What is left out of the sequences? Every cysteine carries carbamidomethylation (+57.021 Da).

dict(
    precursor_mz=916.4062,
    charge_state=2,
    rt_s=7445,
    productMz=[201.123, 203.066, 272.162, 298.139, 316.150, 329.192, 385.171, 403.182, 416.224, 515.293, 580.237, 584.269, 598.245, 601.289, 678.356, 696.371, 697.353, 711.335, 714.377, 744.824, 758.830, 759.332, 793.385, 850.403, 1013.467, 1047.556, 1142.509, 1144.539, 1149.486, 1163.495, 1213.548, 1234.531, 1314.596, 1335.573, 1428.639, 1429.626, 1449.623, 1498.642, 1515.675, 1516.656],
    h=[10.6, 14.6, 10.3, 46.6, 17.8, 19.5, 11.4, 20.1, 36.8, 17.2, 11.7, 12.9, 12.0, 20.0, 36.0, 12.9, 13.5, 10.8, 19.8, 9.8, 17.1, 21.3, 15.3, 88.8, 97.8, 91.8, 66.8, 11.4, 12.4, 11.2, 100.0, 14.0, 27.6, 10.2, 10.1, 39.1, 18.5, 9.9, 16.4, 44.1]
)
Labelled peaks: 201.12 = int(SI), 203.07 = b2, 298.14 = b3-H2O, 316.15 = b3, 329.19 = y3, 385.17 = b4-H2O, 403.18 = b4, 416.22 = y4, 515.29 = y5, 678.36 = y6, 758.83 = y14²⁺, 759.33 = y14²⁺ 13C, 793.39 = y7, 850.40 = y8, 1013.47 = y9, 1142.51 = y10, 1213.55 = y11, 1314.60 = y12, 1429.63 = y13, 1498.64 = y14-H2O, 1516.66 = y14
Interpretation: DSISN[+0.9840]TAEYGDYVSGPR
Certainty: 90%
Also possible: DSISNTAEYGDYVSGPR selected as M+1 (10%)
Either deamidation, or the instrument picked a heavier isotope.
Modified residues: deamidation on N5 | Calculated mass: 1830.7908 Da | Precursor mass error: +3.8 ppm | Share of listed intensity explained: 70% | Backbone bonds with an ion: 13 of 16 | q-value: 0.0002 | Measured neutral mass: 1830.798 Da | Order not shown by the fragments: D1-S2, G15-R17

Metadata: Experimental condition: organism: Synechococcus; treatment: cyanophage infection. Peptides were produced with trypsin as the protease. The measurements used Q Exactive as the mass spectrometer and HCD for fragmentation.